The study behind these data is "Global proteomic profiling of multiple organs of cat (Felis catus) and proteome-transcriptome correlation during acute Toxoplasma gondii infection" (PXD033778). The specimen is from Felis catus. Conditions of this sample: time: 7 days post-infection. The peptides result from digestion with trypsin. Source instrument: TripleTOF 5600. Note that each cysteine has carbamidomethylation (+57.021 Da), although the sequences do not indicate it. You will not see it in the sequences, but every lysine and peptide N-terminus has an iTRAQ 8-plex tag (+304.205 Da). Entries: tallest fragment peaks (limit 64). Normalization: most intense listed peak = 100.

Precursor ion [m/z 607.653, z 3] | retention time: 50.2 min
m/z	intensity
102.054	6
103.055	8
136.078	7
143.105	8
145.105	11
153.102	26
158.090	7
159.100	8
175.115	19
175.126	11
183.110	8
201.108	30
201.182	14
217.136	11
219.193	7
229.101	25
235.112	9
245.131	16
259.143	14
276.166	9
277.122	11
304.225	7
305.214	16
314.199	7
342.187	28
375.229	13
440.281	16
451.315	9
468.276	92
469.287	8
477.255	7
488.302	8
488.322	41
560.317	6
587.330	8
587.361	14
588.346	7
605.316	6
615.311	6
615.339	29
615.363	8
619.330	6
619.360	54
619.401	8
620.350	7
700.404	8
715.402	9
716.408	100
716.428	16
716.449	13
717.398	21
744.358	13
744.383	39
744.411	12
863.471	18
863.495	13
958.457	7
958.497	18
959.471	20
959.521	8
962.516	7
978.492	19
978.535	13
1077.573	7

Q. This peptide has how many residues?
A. A total of 12 residues.

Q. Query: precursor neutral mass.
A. Computed: 1819.937 Da. Method: (m/z − 1.00728) × 3.

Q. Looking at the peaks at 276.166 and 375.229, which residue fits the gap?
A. A residue mass of 99.068, that of valine (V), matches the observed gap of 99.063.

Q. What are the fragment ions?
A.
y2 +TR	276.166
y3 +V	375.229
y4 +I	488.322
y5 +M	619.360
y6 +P	716.408
y7 +F	863.471
y8 +D	978.492
y9 +V	1077.573
b1 +Y	468.276
b2 +F	615.339
b3 +E	744.383
b5 +VD	958.497
y1-17	158.090
y2-17	259.143
a1	440.281
a2	587.361
int MI-28	217.136
int PM	229.101
int MI	245.131
Imm-E	102.054
Imm-Y	136.078
cleaved tag	305.214

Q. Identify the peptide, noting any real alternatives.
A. YFEVDFPMIVTR 99%

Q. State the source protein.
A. Leucine carboxyl methyltransferase 1 (LCMT1, A0ABI7YAL4), residues 116 to 127 (shared; other genes: 1).